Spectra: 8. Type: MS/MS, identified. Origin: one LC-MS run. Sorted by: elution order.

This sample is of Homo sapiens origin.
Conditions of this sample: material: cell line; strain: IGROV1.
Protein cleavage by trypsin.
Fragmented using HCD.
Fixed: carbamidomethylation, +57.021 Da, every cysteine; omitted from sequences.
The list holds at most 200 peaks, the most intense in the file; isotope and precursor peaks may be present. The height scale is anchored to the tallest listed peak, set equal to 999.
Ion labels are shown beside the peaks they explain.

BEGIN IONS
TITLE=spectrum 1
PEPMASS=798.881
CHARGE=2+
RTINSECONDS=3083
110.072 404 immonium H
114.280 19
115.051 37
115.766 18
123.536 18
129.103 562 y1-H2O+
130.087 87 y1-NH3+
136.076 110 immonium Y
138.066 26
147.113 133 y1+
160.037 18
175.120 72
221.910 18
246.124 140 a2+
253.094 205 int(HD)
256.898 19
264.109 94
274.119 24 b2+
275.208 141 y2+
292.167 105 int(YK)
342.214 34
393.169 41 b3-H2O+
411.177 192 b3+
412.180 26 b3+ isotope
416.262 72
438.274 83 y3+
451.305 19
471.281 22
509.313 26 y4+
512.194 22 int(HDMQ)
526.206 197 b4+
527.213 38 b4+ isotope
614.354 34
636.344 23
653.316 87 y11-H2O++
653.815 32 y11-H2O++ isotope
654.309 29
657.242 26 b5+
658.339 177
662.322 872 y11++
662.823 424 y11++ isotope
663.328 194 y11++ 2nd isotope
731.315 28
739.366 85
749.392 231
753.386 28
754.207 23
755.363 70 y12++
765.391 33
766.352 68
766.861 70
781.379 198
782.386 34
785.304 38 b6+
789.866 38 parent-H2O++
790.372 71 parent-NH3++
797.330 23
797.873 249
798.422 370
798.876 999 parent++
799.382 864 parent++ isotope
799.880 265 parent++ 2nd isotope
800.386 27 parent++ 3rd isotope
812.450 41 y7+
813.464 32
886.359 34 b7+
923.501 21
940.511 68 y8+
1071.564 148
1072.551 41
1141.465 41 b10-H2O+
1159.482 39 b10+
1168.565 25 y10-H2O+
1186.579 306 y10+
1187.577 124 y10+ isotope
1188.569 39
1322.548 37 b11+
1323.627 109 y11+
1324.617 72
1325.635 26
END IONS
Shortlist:
* SWHDMQTTTAYKK (99%)
Theoretical neutral mass: 1595.7402 Da
Source protein: Tumor protein D53 (TPD52L1, Q16890)
Organism: Homo sapiens
Order not fixed by the main ion series: none

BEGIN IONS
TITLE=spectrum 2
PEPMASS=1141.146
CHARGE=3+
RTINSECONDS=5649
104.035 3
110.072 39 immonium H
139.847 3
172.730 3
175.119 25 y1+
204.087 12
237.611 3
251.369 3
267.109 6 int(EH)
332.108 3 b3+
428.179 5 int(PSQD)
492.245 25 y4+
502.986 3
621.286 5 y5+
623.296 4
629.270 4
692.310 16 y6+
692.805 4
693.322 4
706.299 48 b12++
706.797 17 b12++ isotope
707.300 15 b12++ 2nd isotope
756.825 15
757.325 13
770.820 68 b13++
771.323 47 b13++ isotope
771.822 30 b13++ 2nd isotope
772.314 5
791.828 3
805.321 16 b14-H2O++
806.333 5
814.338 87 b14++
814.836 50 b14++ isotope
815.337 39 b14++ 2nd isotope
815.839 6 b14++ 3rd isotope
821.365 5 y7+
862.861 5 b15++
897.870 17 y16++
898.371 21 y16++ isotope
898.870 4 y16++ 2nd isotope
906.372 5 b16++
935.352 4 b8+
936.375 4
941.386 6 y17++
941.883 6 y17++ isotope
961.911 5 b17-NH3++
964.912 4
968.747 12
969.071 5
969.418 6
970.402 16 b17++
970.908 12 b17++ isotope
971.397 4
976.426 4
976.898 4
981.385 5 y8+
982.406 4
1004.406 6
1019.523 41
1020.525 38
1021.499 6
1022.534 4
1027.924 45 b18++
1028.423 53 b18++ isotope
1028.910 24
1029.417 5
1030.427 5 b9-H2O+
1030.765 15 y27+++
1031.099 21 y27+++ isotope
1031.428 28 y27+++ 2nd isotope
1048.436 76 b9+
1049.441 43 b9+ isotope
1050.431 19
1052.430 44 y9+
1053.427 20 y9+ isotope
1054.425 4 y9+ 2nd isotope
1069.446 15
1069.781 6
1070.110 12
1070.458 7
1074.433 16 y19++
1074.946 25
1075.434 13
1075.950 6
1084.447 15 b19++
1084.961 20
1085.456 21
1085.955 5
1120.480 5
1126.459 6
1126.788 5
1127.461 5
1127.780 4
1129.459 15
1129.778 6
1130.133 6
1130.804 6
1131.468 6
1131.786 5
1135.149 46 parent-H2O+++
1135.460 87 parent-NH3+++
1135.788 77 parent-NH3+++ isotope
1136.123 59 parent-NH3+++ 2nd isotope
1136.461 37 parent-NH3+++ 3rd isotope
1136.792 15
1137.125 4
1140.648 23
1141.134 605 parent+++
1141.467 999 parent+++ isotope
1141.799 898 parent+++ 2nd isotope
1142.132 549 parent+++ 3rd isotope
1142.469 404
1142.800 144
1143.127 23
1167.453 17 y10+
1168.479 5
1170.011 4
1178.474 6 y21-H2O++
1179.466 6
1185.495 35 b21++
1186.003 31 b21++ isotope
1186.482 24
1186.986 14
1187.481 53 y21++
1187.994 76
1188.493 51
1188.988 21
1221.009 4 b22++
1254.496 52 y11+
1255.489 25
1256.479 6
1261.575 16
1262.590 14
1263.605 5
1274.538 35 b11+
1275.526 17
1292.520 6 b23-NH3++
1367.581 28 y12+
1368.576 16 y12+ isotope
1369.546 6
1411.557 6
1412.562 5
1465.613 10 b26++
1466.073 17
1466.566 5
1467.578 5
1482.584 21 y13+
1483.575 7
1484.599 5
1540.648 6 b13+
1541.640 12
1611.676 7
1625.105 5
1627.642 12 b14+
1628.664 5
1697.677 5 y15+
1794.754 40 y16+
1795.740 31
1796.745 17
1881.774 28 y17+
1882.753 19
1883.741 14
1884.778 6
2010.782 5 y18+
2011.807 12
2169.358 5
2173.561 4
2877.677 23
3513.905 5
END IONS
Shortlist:
* SEDADRCTLPEHESPSQDISDACEAESTER (99%)
Theoretical neutral mass: 3420.3954 Da
Source protein: Leucine-rich repeat flightless-interacting protein 1 (LRRFIP1, Q32MZ4)
Organism: Homo sapiens
Order not fixed by the main ion series: S1-D3, A4-T8, P10-E11, S27-E29

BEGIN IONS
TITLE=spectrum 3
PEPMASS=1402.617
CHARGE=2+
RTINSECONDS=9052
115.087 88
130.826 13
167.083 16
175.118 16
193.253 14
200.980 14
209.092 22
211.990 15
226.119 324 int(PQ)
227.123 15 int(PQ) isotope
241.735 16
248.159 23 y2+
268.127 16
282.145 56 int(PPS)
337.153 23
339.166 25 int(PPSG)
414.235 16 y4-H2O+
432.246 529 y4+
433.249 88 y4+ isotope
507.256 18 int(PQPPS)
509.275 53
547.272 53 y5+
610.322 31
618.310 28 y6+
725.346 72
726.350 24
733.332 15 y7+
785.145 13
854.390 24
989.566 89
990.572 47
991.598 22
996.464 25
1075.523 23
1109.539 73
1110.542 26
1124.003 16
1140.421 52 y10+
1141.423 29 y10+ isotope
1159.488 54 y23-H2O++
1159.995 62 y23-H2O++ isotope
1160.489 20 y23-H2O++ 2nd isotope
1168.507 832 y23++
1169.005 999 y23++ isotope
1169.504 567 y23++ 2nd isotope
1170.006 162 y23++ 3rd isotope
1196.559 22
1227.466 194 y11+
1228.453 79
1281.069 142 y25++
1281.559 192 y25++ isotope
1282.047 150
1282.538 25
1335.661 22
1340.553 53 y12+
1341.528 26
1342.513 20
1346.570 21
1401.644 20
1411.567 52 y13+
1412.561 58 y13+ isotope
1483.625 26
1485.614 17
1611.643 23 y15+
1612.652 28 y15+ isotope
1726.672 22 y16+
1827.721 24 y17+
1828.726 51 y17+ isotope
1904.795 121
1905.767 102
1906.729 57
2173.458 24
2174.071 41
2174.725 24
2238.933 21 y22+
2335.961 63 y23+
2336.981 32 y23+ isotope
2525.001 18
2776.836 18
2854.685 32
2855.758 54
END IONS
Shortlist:
* [Carbamyl]-AEPQPPSGGLTDEAALSCCSDADPSTK (99%)
Theoretical neutral mass: 2803.1913 Da
Source protein: Lactoylglutathione lyase (GLO1, Q04760)
Organism: Homo sapiens
Order not fixed by the main ion series: A1-E2, P3-Q4, P6-L10, E13-A14, C18-S20, P24-S25, T26-K27

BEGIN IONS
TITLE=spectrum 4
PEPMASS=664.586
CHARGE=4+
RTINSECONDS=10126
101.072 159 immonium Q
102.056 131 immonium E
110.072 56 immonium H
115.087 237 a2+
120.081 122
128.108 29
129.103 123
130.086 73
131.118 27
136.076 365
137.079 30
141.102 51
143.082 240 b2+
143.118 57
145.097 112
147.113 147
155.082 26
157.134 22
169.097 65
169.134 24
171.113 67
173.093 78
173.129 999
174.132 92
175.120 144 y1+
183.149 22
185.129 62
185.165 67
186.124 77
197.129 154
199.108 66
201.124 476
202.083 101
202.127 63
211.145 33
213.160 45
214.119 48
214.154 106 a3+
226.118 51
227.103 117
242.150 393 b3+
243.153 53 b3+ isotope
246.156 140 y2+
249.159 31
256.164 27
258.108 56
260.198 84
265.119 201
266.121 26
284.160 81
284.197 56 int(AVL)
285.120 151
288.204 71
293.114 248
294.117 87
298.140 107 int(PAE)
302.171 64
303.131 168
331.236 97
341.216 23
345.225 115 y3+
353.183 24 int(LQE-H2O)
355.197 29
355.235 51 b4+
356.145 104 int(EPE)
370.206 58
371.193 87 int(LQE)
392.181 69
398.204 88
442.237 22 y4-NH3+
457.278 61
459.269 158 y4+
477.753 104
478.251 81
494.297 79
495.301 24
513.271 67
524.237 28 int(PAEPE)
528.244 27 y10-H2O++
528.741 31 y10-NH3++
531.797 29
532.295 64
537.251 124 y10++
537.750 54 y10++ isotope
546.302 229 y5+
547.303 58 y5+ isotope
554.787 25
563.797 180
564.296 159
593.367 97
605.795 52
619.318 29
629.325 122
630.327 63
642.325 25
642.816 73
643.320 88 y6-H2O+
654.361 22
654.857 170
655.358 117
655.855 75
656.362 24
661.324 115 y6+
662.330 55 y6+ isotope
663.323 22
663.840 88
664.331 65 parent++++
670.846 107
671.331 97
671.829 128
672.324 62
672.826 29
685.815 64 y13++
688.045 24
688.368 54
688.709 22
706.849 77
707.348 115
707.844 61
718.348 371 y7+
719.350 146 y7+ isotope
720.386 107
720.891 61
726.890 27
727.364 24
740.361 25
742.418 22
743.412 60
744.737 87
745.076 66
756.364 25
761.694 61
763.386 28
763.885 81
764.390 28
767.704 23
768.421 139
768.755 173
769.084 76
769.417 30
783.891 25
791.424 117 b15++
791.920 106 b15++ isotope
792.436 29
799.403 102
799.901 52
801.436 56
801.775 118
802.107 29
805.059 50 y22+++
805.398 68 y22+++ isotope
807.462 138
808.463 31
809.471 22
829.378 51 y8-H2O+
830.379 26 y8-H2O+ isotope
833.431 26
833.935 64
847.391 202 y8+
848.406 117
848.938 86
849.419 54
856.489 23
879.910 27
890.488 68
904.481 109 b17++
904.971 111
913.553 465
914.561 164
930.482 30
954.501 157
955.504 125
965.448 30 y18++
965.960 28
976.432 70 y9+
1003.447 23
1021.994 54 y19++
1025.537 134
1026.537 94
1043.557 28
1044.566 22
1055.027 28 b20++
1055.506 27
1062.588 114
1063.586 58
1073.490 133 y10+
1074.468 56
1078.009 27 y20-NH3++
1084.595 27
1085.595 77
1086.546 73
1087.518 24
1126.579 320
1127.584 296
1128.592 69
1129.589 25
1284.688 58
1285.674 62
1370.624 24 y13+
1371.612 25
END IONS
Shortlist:
* AAVLQELATHLHPAEPEEGDSNVAR selected as M+1 (90%)
Theoretical neutral mass: 2653.3096 Da
Source protein: Protein LRATD2 (LRATD2, Q96KN1)
Organism: Homo sapiens
Order not fixed by the main ion series: Q5-E6, A8-H12, P13-E15

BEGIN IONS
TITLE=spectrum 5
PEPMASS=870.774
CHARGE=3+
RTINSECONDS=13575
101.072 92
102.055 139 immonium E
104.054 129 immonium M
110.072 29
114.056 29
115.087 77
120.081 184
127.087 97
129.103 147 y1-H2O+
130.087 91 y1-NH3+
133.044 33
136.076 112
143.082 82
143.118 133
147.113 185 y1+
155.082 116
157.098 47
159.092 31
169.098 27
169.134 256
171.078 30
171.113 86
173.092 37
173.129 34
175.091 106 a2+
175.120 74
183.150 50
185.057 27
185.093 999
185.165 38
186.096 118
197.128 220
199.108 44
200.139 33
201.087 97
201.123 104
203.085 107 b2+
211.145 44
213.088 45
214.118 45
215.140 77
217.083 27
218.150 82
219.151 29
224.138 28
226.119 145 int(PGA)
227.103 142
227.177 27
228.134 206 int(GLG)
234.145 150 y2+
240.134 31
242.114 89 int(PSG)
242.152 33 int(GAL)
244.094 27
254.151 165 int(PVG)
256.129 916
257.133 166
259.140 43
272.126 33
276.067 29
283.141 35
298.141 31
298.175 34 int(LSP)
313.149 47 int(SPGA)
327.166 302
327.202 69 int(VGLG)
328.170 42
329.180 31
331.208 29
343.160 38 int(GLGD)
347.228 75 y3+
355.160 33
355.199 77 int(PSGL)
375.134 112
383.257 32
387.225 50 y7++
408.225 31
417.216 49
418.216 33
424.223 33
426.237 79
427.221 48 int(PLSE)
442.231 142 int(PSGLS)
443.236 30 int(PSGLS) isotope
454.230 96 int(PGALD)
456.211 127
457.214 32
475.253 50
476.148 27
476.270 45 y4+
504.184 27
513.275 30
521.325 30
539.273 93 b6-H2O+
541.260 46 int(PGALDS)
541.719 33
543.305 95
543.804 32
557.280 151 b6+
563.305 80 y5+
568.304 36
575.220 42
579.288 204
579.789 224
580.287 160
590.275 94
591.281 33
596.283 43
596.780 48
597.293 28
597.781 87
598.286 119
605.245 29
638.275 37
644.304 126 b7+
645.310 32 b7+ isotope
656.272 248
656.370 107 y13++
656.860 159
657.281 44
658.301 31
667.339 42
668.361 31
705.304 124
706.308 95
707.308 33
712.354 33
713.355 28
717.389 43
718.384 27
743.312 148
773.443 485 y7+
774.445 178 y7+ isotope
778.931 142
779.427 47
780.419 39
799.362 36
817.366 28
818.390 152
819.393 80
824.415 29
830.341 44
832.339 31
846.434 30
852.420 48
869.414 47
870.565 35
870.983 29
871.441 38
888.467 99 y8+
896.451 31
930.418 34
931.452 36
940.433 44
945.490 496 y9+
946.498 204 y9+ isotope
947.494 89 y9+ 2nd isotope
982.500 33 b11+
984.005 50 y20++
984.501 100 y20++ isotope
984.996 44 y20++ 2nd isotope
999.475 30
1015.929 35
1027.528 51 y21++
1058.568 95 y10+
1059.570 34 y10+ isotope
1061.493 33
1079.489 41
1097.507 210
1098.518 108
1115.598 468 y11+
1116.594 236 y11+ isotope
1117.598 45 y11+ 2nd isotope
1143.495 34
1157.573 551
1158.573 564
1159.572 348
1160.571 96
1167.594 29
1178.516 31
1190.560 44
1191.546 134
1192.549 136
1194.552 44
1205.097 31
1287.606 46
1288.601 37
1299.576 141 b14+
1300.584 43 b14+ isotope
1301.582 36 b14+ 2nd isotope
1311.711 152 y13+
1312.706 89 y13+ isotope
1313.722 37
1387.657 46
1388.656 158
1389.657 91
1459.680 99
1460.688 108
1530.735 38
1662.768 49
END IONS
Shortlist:
* AMPSGLSPGALDSDPVGLGDPLSEISK (99%)
Theoretical neutral mass: 2609.2894 Da
Source protein: Puratrophin-1 (PLEKHG4, Q58EX7)
Organism: Homo sapiens
Order not fixed by the main ion series: A1-M2, P3-L6, P8-L11, D12-D14, P15-V16, P21-L22

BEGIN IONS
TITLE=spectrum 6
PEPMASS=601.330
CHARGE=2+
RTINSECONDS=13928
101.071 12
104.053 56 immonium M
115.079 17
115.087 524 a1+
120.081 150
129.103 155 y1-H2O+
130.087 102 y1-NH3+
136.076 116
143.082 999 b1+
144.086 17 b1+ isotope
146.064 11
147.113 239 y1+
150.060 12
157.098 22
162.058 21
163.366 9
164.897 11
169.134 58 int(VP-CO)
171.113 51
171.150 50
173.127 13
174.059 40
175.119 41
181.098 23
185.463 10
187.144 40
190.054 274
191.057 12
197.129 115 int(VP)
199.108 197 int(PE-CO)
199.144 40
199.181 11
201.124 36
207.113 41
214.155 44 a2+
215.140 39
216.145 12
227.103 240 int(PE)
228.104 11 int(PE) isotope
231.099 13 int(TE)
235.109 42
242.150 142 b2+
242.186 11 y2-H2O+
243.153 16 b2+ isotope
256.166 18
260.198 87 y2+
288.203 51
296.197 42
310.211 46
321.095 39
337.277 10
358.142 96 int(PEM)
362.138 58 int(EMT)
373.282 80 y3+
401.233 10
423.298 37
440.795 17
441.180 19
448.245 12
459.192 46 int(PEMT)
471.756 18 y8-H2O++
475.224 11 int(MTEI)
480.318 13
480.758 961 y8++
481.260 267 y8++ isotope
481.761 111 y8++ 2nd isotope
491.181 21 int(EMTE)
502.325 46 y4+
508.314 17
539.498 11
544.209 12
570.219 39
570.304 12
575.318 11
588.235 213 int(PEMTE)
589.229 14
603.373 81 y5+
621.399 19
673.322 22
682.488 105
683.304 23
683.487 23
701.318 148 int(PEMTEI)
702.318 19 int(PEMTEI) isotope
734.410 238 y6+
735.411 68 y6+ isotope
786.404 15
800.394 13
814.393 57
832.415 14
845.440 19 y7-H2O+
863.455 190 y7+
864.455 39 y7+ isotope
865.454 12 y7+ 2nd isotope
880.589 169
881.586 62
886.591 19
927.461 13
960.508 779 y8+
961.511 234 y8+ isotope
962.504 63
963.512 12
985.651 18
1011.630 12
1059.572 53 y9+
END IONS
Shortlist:
* [Carbamyl]-VVPEMTEILK (99%)
Theoretical neutral mass: 1200.6424 Da
Source protein: Electron transfer flavoprotein subunit alpha, mitochondrial (ETFA, P13804)
Organism: Homo sapiens
Order not fixed by the main ion series: none

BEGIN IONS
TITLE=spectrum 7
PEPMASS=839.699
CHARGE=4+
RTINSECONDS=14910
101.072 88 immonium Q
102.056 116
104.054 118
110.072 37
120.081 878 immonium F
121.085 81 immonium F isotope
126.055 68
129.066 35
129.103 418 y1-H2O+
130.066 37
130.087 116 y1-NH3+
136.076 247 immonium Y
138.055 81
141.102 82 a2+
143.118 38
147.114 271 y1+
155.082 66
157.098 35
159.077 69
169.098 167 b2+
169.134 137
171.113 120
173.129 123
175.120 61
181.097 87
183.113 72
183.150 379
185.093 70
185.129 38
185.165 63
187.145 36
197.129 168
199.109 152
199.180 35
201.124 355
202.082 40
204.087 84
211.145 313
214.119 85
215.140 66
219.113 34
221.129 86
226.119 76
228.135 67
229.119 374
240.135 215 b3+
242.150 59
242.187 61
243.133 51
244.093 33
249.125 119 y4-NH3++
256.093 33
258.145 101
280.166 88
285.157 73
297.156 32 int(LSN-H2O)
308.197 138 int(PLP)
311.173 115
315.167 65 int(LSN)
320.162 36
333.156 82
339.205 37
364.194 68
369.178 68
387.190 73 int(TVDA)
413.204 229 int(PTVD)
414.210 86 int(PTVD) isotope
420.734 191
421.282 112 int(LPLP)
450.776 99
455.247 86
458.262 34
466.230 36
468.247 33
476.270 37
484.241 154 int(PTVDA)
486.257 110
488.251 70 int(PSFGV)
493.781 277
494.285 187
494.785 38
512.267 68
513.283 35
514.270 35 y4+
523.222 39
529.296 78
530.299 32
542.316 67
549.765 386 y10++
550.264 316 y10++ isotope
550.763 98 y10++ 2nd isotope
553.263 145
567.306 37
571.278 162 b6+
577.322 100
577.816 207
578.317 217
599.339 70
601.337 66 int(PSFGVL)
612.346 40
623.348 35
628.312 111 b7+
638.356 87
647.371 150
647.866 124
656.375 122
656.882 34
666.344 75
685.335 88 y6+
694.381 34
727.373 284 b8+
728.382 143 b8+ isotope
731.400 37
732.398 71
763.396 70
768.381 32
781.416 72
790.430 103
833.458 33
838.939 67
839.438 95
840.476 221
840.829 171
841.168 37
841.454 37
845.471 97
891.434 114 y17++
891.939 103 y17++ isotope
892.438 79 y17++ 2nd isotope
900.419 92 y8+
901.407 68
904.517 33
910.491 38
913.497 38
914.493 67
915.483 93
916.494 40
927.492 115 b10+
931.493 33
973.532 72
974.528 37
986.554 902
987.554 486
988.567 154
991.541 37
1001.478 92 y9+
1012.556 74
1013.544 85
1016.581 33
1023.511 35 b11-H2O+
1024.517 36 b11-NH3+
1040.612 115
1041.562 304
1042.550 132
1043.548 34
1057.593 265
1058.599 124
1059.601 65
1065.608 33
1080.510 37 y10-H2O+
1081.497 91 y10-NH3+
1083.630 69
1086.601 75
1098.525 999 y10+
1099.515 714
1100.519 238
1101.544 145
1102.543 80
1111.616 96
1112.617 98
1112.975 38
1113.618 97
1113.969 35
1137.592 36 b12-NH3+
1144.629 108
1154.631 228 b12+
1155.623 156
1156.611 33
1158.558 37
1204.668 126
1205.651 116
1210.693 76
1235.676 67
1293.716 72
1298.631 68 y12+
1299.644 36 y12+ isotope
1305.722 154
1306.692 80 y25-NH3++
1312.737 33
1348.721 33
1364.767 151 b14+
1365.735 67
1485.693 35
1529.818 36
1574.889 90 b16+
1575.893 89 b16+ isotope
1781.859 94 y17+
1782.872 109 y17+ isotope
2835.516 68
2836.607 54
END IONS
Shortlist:
* PAAPSFGVLSNLPLPIPTVDASIPTSQNGFGYK (90%)
Theoretical neutral mass: 3354.7500 Da
Source protein: Vacuolar protein sorting-associated protein 37A (VPS37A, Q8NEZ2)
Organism: Homo sapiens
Order not fixed by the main ion series: P1-A2, P4-F6, L9-S10, N11-L12, P13-L14, P15-I16, P17-A21, S22-I23, S26-Q27, N28-G29, F30-Y32

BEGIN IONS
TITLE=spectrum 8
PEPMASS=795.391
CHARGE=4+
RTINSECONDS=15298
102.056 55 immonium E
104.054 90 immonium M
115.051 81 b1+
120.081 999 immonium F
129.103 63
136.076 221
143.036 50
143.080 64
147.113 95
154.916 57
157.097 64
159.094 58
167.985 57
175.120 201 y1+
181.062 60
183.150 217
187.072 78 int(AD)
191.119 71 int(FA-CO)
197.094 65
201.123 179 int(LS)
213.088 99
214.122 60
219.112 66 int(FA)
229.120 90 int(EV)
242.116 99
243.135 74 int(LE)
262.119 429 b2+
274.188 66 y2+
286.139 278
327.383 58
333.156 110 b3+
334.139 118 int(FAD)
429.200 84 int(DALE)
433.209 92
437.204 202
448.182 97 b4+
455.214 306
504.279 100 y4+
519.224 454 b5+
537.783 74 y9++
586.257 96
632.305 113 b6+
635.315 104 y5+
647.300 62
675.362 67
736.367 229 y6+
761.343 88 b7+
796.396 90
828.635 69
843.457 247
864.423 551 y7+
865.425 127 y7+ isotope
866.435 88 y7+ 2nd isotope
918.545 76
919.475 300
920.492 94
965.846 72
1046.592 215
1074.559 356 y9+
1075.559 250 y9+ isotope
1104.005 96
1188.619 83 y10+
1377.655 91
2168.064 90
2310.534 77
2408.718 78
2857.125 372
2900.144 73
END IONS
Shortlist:
* [Carbamyl]-AFADALEVIPMALSENSGMNPIQTMTEVR (99%)
Theoretical neutral mass: 3177.5145 Da
Source protein: T-complex protein 1 subunit epsilon (CCT5, P48643)
Organism: Homo sapiens
Order not fixed by the main ion series: V8-M19, P21-I22, T26-E27